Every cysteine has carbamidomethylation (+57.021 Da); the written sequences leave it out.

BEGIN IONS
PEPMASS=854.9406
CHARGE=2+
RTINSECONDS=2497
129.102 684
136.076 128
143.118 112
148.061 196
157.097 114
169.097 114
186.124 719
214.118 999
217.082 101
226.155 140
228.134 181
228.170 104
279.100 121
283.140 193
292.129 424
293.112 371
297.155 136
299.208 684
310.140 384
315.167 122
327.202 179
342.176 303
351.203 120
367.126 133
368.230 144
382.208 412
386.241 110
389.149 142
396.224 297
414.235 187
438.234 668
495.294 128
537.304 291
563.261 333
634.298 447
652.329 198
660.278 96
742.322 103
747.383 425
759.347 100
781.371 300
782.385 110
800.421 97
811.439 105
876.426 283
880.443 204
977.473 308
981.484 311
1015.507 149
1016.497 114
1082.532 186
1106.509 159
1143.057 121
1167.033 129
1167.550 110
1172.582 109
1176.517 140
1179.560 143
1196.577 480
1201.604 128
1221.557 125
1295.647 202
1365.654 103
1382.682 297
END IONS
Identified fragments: 310.140 is y2 +QY, 438.234 is y3 +K, 537.304 is y4 +V, 652.329 is y5 +D, 781.371 is y6 +E, 880.443 is y7 +V, 981.484 is y8 +T, 1082.532 is y9 +T, 1196.577 is y10 +N, 1295.647 is y11 +V, 1382.682 is y12 +S, 157.097 is b2 +VG, 214.118 is b3 +G, 327.202 is b4 +L, 414.235 is b5 +S, 1172.582 is b12, 292.129 is y2-H2O, 293.112 is y2-NH3, 1179.560 is y10-NH3, 1365.654 is y12-NH3, 396.224 is b5-H2O, 495.294 is b6-H2O, 811.439 is b9-H2O, 129.102 is a2, 186.124 is a3, 299.208 is a4, 386.241 is a5, 228.134 is int GGL, 228.170 is int VK, 297.155 is int VNT-H2O, 315.167 is int VNT, 136.076 is immonium Y
Likeliest peptide: VGGLSVNTTVEDVKQY (confidence 0.99)
PTMs: none | Chemical formula: C74H121N19O27 | Theoretical neutral mass: 1707.8679 Da | Bond coverage: 13 of 15 | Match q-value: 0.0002 | Protein match: RNA-binding protein Musashi homolog 1 (MSI1, O43347) | Taxon: Homo sapiens | Residues whose order the peaks leave open: V1-G2, Q15-Y16

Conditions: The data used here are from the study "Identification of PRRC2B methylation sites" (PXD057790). The analysed material came from Homo sapiens. Recorded for this sample: strain: HEK 293T; extract: chymotrypsin digest. The enzyme used for digestion was chymotrypsin. The peptide ions were fragmented by HCD; the mass spectrometer was Q Exactive.